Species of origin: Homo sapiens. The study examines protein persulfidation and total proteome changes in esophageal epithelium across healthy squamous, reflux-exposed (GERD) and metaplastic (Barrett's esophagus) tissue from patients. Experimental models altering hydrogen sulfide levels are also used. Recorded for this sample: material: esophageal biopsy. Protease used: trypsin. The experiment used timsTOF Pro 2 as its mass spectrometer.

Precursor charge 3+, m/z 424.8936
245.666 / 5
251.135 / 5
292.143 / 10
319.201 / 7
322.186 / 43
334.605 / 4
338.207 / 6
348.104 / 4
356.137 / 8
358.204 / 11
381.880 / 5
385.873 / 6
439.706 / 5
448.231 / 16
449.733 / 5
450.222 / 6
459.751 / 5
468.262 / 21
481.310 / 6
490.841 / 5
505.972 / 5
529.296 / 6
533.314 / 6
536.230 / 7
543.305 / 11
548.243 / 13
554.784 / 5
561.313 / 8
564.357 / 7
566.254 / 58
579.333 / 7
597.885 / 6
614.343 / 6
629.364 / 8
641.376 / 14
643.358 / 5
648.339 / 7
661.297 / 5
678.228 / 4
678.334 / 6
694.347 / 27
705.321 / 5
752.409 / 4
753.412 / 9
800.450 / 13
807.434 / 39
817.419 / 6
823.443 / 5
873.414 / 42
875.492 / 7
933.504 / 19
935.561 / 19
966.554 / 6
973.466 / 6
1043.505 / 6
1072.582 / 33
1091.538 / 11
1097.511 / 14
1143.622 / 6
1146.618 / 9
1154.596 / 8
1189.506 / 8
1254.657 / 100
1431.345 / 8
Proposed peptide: EAHKLKEDFR, probability 0.99
Mods: none
Theoretical neutral mass: 1271.6622 Da
Mass error: -2.6 ppm
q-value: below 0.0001
Organism: Homo sapiens
Stretches of unproven order: E7-D8, F9-R10
Annotated peaks:
- y4, 566.254
- y2, 322.186
- y6, 807.434
- y8, 1072.582
- y5, 694.347
- y7++, 468.262
- b4-H2O, 448.231
- y4-H2O, 548.243
- b5-H2O, 561.313
- y9, 1143.622
- y9+++, 381.880
- y7-NH3++, 459.751